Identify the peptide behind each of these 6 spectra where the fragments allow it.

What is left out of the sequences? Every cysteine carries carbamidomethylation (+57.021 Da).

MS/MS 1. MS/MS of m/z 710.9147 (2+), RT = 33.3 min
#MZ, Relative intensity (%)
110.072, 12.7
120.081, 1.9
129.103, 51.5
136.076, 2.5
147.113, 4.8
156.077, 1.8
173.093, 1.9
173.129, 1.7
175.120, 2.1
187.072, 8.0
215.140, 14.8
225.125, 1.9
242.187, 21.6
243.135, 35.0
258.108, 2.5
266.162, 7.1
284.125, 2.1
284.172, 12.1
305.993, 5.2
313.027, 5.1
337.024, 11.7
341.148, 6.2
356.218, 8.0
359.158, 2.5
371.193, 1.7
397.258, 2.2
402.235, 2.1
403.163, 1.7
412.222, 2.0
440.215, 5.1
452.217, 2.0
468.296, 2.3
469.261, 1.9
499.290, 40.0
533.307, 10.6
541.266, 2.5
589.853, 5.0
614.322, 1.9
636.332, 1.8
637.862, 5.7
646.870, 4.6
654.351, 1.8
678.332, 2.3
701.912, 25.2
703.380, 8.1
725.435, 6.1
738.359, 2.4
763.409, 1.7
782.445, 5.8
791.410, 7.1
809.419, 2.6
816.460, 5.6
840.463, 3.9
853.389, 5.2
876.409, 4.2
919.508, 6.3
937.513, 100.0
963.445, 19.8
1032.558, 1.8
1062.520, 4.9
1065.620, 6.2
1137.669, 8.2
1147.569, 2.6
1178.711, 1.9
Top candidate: ELLKPN(deam)ASVALHK [very high]
Molecular formula: C64H109N17O19
Error: +4.4 ppm
Protein's organism: Homo sapiens
Stretches of unproven order: E1-L2, A7-V9
Interpreted peaks: 937.513 y9 | 129.103 y1-H2O | 243.135 b2 | 701.912 precursor-H2O²⁺ | 242.187 LK internal | 215.140 a2 | 110.072 immonium H | 284.172 y2 | 533.307 y10²⁺ | 1137.669 b11 | 187.072 N(deam)A internal | 356.218 b3 | 266.162 y2-H2O | 919.508 y9-H2O | 1065.620 y10 | 725.435 y7 | 637.862 b12²⁺ | 589.853 y11²⁺ | 147.113 y1 | 840.463 y8 | 541.266 PN(deam)ASVA internal | 468.296 y4 | 397.258 y3 | 284.125 PN(deam)A internal | 412.222 y8-NH3²⁺ | 469.261 y9²⁺ | 225.125 b2-H2O | 1178.711 y11

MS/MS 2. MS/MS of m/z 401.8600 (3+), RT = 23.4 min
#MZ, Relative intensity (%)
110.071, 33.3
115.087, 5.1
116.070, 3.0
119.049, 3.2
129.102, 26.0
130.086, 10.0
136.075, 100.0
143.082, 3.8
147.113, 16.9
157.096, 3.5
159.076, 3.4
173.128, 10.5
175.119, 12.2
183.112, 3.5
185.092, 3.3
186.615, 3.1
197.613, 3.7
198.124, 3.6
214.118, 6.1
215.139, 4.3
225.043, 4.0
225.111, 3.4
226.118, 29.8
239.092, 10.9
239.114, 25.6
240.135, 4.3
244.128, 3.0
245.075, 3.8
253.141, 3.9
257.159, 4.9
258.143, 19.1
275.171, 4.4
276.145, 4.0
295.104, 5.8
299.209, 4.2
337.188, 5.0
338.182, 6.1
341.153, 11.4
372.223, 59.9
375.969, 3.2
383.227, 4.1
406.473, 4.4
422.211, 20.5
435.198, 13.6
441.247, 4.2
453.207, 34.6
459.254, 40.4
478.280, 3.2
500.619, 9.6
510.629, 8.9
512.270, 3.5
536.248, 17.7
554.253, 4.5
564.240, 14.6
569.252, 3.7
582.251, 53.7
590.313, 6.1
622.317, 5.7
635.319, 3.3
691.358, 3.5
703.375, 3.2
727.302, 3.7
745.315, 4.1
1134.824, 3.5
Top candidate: HTVDEYSPQK [very high]
Molecular formula: C52H78N14O19
Error: +1.2 ppm
Protein's organism: Homo sapiens
Stretches of unproven order: H1-T2
Interpreted peaks: 136.075 immonium Y | 372.223 y3 | 582.251 b5 | 459.254 y4 | 453.207 b4 | 110.071 immonium H | 226.118 PQ internal | 129.102 y1-H2O | 239.114 b2 | 258.143 y2-NH3 | 147.113 y1 | 564.240 b5-H2O | 435.198 b4-H2O | 130.086 y1-NH3 | 338.182 b3 | 622.317 y5 | 257.159 y2-H2O | 554.253 a5 | 275.171 y2 | 441.247 y4-H2O | 745.315 b6 | 245.075 DE internal | 727.302 b6-H2O | 198.124 PQ-CO internal | 157.096 SP-CO internal | 185.092 SP internal | 186.615 y3²⁺

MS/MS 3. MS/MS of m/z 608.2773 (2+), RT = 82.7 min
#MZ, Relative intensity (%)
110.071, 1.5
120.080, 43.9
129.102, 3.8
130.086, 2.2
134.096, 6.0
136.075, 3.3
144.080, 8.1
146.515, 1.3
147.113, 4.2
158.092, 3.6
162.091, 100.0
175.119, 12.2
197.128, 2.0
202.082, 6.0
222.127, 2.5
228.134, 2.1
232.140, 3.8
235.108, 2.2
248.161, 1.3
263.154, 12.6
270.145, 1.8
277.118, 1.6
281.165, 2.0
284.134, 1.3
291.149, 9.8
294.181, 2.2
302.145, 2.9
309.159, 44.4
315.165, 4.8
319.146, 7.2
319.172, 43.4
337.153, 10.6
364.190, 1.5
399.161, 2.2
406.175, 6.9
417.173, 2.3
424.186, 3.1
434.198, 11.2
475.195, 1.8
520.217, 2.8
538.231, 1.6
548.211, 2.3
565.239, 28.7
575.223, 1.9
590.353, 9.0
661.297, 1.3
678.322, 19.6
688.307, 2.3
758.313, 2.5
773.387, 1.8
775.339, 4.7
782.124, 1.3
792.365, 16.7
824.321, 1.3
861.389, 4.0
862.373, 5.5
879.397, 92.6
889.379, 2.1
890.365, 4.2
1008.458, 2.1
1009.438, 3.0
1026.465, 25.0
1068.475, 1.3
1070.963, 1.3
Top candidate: (ac)-FFSNLMDSGR [very high]
Molecular formula: C53H78N14O17S
Error: +0.9 ppm
Protein's organism: Homo sapiens
Stretches of unproven order: none
Interpreted peaks: 162.091 a1 | 879.397 y8 | 309.159 a2 | 120.080 immonium F | 319.172 y3 | 565.239 y5 | 1026.465 y9 | 678.322 y6 | 792.365 y7 | 175.119 y1 | 434.198 y4 | 337.153 b2 | 319.146 b2-H2O | 406.175 b3-H2O | 202.082 SN internal | 862.373 y8-NH3 | 315.165 SNL internal | 775.339 y7-NH3 | 861.389 y8-H2O | 232.140 y2 | 158.092 y1-NH3 | 424.186 b3 | 1009.438 y9-NH3 | 302.145 y3-NH3 | 520.217 b4-H2O | 548.211 y5-NH3 | 417.173 y4-NH3 | 235.108 FS internal | 228.134 NL internal | 1008.458 y9-H2O | 538.231 b4 | 661.297 y6-NH3

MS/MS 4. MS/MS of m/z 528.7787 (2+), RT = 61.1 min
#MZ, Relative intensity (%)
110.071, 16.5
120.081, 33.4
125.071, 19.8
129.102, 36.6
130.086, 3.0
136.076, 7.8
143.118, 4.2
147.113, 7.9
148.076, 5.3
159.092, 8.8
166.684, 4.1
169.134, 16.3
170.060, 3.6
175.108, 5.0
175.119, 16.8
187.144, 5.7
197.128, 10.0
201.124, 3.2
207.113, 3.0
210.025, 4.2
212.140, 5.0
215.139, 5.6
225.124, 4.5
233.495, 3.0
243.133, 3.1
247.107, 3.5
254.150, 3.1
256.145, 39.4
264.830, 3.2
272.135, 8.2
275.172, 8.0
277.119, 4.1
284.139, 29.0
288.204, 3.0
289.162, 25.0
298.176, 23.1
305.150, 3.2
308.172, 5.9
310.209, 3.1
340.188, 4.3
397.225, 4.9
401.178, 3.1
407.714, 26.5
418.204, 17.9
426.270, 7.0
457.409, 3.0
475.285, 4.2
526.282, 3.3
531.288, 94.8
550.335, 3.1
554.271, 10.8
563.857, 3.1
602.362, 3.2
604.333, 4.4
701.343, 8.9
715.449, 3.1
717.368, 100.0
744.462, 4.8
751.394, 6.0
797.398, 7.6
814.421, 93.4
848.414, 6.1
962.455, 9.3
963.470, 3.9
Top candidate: (ac)-TVPWLENR [very high]
Molecular formula: C48H73N13O14
Error: +2.7 ppm
Protein's organism: Homo sapiens
Stretches of unproven order: T1-V2
Interpreted peaks: 717.368 y5 | 531.288 y4 | 814.421 y6 | 256.145 PW-CO internal | 284.139 PW internal | 407.714 y6²⁺ | 289.162 y2 | 418.204 y3 | 175.119 y1 | 169.134 VP-CO internal | 197.128 VP internal | 159.092 immonium W | 272.135 y2-NH3 | 797.398 y6-NH3 | 215.139 a2 | 397.225 PWL internal | 225.124 b2-H2O | 340.188 b3 | 243.133 b2 | 401.178 y3-NH3

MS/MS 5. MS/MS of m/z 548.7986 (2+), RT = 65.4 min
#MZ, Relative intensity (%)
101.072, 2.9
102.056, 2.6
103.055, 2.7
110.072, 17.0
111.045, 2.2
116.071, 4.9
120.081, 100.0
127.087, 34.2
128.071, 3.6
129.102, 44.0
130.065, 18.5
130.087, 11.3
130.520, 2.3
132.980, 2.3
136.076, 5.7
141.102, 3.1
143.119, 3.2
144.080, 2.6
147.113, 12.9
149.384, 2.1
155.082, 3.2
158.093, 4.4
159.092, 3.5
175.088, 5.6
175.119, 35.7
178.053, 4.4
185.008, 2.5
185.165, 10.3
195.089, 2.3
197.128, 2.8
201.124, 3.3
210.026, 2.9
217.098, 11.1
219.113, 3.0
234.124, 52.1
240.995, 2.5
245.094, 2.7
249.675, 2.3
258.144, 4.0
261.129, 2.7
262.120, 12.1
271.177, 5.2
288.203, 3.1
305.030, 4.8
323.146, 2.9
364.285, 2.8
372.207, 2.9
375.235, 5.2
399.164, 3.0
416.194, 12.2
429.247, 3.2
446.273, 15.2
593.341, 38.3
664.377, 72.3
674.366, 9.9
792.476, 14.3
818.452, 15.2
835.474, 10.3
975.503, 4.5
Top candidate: (carb)-NFKAFASLR [low]; or NFK(carb)AFASLR [low]
Localization is not certain.
Protein's organism: Homo sapiens
Interpreted peaks (first sequence): 120.081 immonium F | 664.377 y6 | 593.341 y5 | 175.119 y1 | 446.273 y4 | 792.476 y7 | 416.194 b3-NH3 | 375.235 y3 | 271.177 y2-NH3 | 158.093 y1-NH3 | 201.124 SL internal | 429.247 y4-NH3 | 288.203 y2 | 219.113 AF internal

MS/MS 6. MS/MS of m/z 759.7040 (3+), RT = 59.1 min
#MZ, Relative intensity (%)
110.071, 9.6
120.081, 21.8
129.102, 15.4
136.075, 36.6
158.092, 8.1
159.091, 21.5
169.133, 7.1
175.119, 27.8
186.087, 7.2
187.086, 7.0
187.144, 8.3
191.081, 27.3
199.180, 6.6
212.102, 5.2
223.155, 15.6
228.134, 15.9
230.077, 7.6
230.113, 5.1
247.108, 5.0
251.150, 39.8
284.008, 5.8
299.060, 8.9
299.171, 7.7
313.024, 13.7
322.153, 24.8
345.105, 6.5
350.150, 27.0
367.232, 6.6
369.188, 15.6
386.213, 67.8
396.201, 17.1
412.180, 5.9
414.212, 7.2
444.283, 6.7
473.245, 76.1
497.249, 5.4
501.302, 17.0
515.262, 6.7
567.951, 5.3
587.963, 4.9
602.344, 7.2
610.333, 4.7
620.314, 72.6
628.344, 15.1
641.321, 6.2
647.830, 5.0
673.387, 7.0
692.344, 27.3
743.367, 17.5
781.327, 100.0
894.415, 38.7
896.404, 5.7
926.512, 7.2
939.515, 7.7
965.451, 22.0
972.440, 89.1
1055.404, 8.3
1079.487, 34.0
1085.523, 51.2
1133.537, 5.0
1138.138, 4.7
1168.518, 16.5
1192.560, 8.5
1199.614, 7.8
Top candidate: HLYTLDGGDIINALCFSPN(deam)R [moderate]; or HLYTLDGGDIIN(deam)ALCFSPNR [very low]
Localization is not certain.
Protein's organism: Homo sapiens
Interpreted peaks (first sequence): 781.327 y6 | 972.440 b9 | 386.213 a3 | 1085.523 b10 | 251.150 b2 | 894.415 y7 | 136.075 immonium Y | 1079.487 y9 | 175.119 y1 | 692.344 b13²⁺ | 965.451 y8 | 120.081 immonium F | 743.367 b6 | 396.201 b3-H2O | 228.134 IN internal | 223.155 a2 | 369.188 y3-H2O | 628.344 b5 | 110.071 immonium H | 1192.560 y10 | 158.092 y1-NH3 | 299.171 INA internal | 230.077 DGG internal | 186.087 NA internal | 414.212 b3 | 515.262 b4 | 345.105 DGGD internal | 497.249 b4-H2O | 647.830 b12-H2O²⁺ | 610.333 b5-H2O

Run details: Taxon: Homo sapiens. Peptides were generated by digestion with trypsin. For these spectra the fragmentation method was HCD.